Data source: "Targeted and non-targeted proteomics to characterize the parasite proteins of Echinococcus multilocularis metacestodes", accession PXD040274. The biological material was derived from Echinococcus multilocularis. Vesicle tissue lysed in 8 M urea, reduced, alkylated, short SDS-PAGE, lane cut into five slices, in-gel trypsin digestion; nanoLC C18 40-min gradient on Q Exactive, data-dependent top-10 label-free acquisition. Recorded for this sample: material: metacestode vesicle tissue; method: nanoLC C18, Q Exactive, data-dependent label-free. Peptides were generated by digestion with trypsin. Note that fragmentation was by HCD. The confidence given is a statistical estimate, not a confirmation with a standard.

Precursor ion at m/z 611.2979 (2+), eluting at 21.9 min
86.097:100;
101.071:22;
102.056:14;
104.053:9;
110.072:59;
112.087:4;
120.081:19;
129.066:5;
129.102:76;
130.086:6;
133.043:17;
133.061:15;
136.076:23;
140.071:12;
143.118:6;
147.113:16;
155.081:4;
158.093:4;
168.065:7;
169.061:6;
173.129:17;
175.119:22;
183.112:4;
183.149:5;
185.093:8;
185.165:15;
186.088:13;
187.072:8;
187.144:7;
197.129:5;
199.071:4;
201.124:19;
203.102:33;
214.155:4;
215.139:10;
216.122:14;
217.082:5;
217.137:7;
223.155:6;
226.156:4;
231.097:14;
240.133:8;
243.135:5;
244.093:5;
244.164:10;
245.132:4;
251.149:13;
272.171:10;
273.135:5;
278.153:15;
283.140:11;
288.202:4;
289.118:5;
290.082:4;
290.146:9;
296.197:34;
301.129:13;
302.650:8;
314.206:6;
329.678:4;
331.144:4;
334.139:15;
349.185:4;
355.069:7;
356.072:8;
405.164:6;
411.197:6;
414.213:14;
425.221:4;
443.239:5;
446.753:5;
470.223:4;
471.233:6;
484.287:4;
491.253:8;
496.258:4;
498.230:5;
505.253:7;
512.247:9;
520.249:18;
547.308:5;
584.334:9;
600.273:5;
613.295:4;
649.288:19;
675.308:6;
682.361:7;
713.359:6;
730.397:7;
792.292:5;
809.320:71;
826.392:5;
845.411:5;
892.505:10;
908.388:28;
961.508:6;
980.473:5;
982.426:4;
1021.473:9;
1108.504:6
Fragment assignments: {"immonium L/I": 86.097, "y7": 809.320, "b3-H2O": 296.197, "y8": 908.388, "y1": 175.119, "b2": 201.124, "y6": 649.288, "y5": 520.249, "immonium C(cam)": 133.043, "a2": 173.129, "immonium E": 102.056, "y9": 1021.473, "y7^2": 405.164, "y10": 1108.504, "b3": 314.206, "y7-NH3": 792.292, "immonium R-NH3": 112.087, "y1-NH3": 158.093, "b2-H2O": 183.112}
Peptide: LSLVC[Carbamidomethyl]ESNSGR
Certainty: 0.99
PTMs: carbamidomethylation on C5
Formula: C48H84N16O19S
Share of listed intensity explained: 34%
Cleavages seen: 7 of 10
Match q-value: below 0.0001
Source protein: Expressed conserved protein (EmuJ_000180300, A0A087W0I5)
Position in protein: 431-441
Protein's organism: Echinococcus multilocularis
Precursor neutral mass: 1220.581 Da
Order taken from the database: S7-G10